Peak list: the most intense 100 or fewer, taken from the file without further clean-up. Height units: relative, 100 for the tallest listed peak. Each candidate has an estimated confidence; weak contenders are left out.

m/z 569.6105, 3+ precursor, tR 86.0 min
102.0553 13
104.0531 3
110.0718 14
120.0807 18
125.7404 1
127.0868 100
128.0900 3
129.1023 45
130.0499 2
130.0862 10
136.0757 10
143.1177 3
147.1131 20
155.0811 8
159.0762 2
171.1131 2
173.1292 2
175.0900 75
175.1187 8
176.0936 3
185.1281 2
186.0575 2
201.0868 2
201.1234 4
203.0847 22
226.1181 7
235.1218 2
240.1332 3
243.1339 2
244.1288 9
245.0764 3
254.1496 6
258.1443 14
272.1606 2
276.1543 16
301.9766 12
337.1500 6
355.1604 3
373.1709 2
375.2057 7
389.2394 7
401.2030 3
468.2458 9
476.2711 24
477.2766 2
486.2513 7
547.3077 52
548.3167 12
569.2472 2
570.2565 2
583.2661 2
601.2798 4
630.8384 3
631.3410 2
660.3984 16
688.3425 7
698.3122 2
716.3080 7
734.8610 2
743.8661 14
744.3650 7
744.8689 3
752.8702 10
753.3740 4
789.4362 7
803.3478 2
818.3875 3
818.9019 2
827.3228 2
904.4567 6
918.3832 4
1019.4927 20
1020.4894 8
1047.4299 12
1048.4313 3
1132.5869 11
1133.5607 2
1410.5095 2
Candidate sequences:
  AMEDKIDDEIASLEK (prob. 0.99)
Error: +1.0 ppm | Bonds covered: 13 of 14 | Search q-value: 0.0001 | Measured neutral mass: 1705.810 Da | Residues whose order the peaks leave open: E3-D4
Peak annotations:
147.1131 y1
276.1543 y2
389.2394 y3
476.2711 y4
547.3077 y5
660.3984 y6
789.4362 y7
904.4567 y8
1019.4927 y9
1132.5869 y10
630.8384 y11²⁺
752.8702 y13²⁺
818.3875 y14²⁺
203.0847 b2
688.3425 b6
803.3478 b7
918.3832 b8
1047.4299 b9
129.1023 y1-H2O
130.0862 y1-NH3
258.1443 y2-H2O
743.8661 y13-H2O²⁺
175.0900 a2
159.0762 int AS
173.1292 int SL-CO
185.1281 int IA
201.1234 int SL
243.1339 int EI
244.1288 int DK
245.0764 int ED
254.1496 int IAS-H2O
272.1606 int IAS
355.1604 int EDK-H2O
373.1709 int EDK
401.2030 int EIAS
102.0553 E immonium
104.0531 M immonium
176.0936 a2+i
477.2766 y4+i
631.3410 y11²⁺+i
744.3650 y13-H2O²⁺+i
744.8689 y13-H2O²⁺+2i
753.3740 y13²⁺+i
1020.4894 y9+i
1048.4313 b9+i

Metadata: The sample was taken from Arabidopsis thaliana. Conditions of this sample: strain: Columbia-0; genotype: wild type. The proteins were cleaved with trypsin. Mass spectrometer: Q Exactive HF. Fragmentation method: HCD.